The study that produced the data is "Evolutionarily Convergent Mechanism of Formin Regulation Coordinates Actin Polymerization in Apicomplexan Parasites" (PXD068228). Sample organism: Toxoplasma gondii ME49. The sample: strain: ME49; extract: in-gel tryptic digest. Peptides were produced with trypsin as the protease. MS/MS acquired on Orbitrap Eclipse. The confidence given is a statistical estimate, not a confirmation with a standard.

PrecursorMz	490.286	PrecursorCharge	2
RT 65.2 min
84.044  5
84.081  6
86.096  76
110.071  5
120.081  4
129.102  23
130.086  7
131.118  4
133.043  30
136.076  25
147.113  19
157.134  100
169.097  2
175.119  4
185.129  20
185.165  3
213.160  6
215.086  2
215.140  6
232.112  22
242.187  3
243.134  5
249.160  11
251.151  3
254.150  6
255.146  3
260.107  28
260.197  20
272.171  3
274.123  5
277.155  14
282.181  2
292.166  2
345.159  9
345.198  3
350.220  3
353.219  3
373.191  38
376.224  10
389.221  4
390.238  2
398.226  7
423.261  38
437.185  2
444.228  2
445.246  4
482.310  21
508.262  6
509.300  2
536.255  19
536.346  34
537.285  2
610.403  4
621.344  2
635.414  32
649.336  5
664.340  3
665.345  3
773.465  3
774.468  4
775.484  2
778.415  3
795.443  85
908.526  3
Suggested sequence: ALC[Carbamidomethyl]VIYLK
Match confidence: 0.99
Not ruled out: none in contention
Modifications: carbamidomethylation on C3 | Formula: C46H78N10O11S | Calculated mass: 978.5572 Da | Bonds covered: 7 of 7 | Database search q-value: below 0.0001 | Observed mass: 978.557 Da
Matched peaks: 157.134 a2 | 795.443 y6 | 86.096 imm L/I | 373.191 internal LC[Carbamidomethyl]V | 423.261 y3 | 536.346 y4 | 635.414 y5 | 133.043 imm C(cam) | 260.107 internal C[Carbamidomethyl]V | 136.076 imm Y | 129.102 y1-H2O | 232.112 internal C[Carbamidomethyl]V-CO | 185.129 b2 | 260.197 y2 | 536.255 internal C[Carbamidomethyl]VIY | 147.113 y1 | 277.155 internal IY | 249.160 internal IY-CO | 376.224 internal VIY | 345.159 b3 | 398.226 y6++ | 130.086 y1-NH3 | 84.081 imm K-NH3 | 213.160 internal VI | 274.123 internal LC[Carbamidomethyl] | 908.526 y7 | 242.187 y2-H2O | 778.415 y6-NH3 | 185.165 internal VI-CO | 390.238 internal IYL | 444.228 b4